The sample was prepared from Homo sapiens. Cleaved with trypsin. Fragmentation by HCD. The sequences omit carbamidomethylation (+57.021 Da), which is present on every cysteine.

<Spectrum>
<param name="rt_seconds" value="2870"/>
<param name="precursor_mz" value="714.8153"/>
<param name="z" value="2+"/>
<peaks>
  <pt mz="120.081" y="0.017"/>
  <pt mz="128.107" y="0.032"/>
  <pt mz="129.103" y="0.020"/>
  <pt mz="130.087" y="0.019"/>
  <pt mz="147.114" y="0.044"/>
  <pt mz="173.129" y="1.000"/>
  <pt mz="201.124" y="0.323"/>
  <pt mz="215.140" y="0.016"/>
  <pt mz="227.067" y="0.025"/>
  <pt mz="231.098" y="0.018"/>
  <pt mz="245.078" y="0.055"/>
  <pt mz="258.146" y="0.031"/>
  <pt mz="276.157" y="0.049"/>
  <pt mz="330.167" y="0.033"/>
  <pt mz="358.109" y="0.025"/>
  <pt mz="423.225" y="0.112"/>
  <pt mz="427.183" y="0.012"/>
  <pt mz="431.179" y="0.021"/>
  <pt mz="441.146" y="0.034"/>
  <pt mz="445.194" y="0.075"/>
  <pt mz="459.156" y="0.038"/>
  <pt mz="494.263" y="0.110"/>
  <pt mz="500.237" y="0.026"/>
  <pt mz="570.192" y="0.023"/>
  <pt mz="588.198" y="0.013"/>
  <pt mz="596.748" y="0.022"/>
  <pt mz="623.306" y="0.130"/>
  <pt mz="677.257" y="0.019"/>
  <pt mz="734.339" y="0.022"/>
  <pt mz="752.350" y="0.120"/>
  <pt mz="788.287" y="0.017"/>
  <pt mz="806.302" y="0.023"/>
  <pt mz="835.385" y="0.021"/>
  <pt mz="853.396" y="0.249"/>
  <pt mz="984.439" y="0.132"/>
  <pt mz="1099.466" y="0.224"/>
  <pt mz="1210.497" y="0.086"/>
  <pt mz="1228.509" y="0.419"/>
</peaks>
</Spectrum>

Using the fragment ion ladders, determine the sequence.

The precursor appears at m/z 714.8153 with charge 2+; its neutral mass is 1427.616 Da.

y ladder, read from the C-terminal end, beginning with water plus a proton (19.018):
y1 147.114: +128.096 = K
y2 276.157: +129.043 = a mass that would fit E
y3 423.225: +147.068 = F
y4 494.263: +71.038 = A
y5 623.306: +129.043 = E
y6 752.350: +129.044 = E
y7 853.396: +101.046 = T
y8 984.439: +131.043 = M
y9 1099.466: +115.027 = D
y10 1228.509: +129.043 = E
From the final y ion to the whole peptide (MH+): 200.11 = a gap that fits L/I + S, or T + V (order open)

b ladder from the N-terminus, baseline proton = 1.007:
b2 201.124: +200.117 = a gap that fits L/I + S, or T + V (order open)
b3 330.167: +129.043 = E
b4 445.194: +115.027 = D

Together the steps give (200.117 Da)EDMTEEAF(129.043 Da)K, with each open stretch written as its mass.

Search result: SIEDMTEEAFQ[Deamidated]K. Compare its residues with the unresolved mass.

SI weighs 200.116, for the gap of 200.117.
Q[Deamidated] weighs 129.043, for the gap of 129.043.
The peptide's calculated mass is 1427.613 Da.

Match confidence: 0.99
Matched peaks:
120.081  imm F
129.103  y1-18
130.087  y1-17
147.114  y1
173.129  a2
201.124  b2
227.067  internal-ED-18
231.098  internal-TE
245.078  internal-ED
258.146  y2-18
276.157  y2
330.167  b3
423.225  y3
427.183  b4-18
431.179  internal-TEEA
445.194  b4
494.263  y4
623.306  y5
734.339  y6-18
752.350  y6
835.385  y7-18
853.396  y7
984.439  y8
1099.466  y9
1210.497  y10-18
1228.509  y10